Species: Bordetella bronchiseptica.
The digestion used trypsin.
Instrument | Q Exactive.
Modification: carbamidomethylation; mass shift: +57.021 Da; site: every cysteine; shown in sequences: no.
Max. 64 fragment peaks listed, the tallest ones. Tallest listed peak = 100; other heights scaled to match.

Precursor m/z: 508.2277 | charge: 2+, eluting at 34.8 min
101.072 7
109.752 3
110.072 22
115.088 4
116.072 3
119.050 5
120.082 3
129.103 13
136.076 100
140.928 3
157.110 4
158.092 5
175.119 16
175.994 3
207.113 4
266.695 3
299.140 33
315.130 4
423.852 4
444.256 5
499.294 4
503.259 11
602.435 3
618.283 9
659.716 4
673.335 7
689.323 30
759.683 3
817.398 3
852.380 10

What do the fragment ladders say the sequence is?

The precursor appears at m/z 508.2277 with charge 2+; its neutral mass is 1014.441 Da.

The y-ion series, read from the C-terminus, with a start of 19.018 (water plus a proton):
y1 175.119: +156.101 = R
y? 503.259: +328.140 = an unassigned stretch
y? 618.283: +115.024 = D
y? 689.323: +71.040 = A
y? 852.380: +163.057 = Y
MH+ minus the last y ion: 163.07 = Y

What the steps support is YYAD(328.140 Da)R; they leave the rest open.

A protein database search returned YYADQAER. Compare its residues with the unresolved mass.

Gap 328.140 -> QAE (328.138)
Its calculated mass is 1014.441 Da, and the precursor gives 1014.441.

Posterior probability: 99%
Ion assignments: imm. Q (101.07) | imm. Y (136.08) | y1-H2O (157.11) | y1-NH3 (158.09) | y1 (175.12) | a2 (299.14) | internal ADQ (315.13) | y4 (503.26) | y5 (618.28) | y6 (689.32) | y7 (852.38)